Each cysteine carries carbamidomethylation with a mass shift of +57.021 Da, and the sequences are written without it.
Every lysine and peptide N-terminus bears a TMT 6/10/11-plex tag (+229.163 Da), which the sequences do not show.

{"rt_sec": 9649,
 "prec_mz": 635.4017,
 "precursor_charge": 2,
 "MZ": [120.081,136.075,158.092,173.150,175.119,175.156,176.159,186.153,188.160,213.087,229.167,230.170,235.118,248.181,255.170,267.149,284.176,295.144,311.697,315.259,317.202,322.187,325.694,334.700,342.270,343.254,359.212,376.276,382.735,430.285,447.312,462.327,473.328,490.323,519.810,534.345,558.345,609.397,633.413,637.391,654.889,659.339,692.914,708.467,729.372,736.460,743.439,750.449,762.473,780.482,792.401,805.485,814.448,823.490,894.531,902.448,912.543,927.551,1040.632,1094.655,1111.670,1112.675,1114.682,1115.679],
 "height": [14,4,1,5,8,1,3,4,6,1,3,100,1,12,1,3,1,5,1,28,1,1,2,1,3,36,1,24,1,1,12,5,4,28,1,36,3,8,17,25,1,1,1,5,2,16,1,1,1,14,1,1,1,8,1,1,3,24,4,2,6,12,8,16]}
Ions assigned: {"immonium F": 120.081, "whole tag": 230.170, "int(FF-CO)": 267.149, "int(FF)": 295.144, "a(1)": 315.259, "b(1)": 343.254, "y(1)": 376.276, "y(2)-NH3": 430.285, "y(2)": 447.312, "a(2)": 462.327, "b(2)": 490.323, "y(3)": 534.345, "a(3)": 609.397, "y(4)": 633.413, "b(3)": 637.391, "a(4)": 708.467, "b(4)": 736.460, "y(5)-H2O": 762.473, "y(5)": 780.482, "b(5)-H2O": 805.485, "b(5)": 823.490, "b(6)": 894.531, "y(6)": 927.551}
Putative peptide: IFFVSAK
Confidence: very high, 99%
Mods: only the fixed ones
Molecular formula: C57[13C]8H102N10[15N]2O13
Precursor error: -0.8 ppm
Matched intensity: 75%
Bond coverage: 6 of 6
Measured neutral mass: 1268.789 Da
Order not shown by the fragments: none

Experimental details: Origin (species): Homo sapiens. Digested with trypsin. Spectra were recorded on Q Exactive using HCD fragmentation.